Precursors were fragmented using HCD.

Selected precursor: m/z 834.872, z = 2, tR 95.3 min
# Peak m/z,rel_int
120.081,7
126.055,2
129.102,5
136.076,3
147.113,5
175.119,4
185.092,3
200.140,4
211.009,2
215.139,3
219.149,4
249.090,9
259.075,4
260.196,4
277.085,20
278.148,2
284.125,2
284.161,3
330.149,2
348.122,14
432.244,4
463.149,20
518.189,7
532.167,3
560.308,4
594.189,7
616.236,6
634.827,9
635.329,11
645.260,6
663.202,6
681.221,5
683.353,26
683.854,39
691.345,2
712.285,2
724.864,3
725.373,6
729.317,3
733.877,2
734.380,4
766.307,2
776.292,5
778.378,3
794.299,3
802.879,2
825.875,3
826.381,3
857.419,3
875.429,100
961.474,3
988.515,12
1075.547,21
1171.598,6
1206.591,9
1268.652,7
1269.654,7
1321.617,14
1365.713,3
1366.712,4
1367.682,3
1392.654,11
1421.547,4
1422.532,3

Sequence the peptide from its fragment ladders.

Charge 2+ and m/z 834.872 put the neutral mass of the precursor at 1667.729 Da.

y series (read from the C-terminus; start 19.018, water plus a proton):
y1 147.113: +128.095 = K
y2 260.196: +113.083 = L/I
y4 432.244: +172.048 = a gap that fits D + G (order open)
y5 560.308: +128.064 = Q
y6 691.345: +131.037 = M
y7 778.378: +87.033 = S
y8 875.429: +97.051 = P
y9 988.515: +113.086 = L/I
y10 1075.547: +87.032 = S
y11 1206.591: +131.044 = M
y12 1321.617: +115.026 = D
y13 1392.654: +71.037 = A
From the final y ion to the whole peptide (MH+): 276.08 = a gap that fits E + M(+15.99) (order open)

b series, read from the N-terminus, starting from a proton (1.007):
b2 277.085: +276.078 = a gap that fits E + M(+15.99) (order open)
b3 348.122: +71.037 = A
b4 463.149: +115.027 = D
b5 594.189: +131.040 = M
b6 681.221: +87.032 = S
b7 794.299: +113.078 = L/I

Sequence with mass gaps: {276.078}ADMSLPSMQ{172.048}LK. L stands for leucine or isoleucine, which have the same mass.

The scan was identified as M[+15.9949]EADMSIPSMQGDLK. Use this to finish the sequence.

The gap of 276.078 is M[+15.9949]E, calculated 276.078.
The gap of 172.048 is GD, calculated 172.048.
The whole peptide comes to 1667.720 Da, against 1667.729 measured.

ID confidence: firm, 99%
Annotated peaks: 875.429 y8, 1075.547 y10, 277.085 b2, 463.149 b4, 348.122 b3, 1321.617 y12, 988.515 y9, 1392.654 y13, 249.090 a2, 1206.591 y11, 594.189 b5, 616.236 int(PSMQGD), 681.221 b6, 129.102 y1-H2O, 776.292 b7-H2O, 147.113 y1, 560.308 y5, 259.075 b2-H2O, 260.196 y2, 432.244 y4, 794.299 b7, 778.378 y7, 857.419 y8-H2O, 185.092 int(PS), 284.125 b3-CH4SO, 691.345 y6, 766.307 a7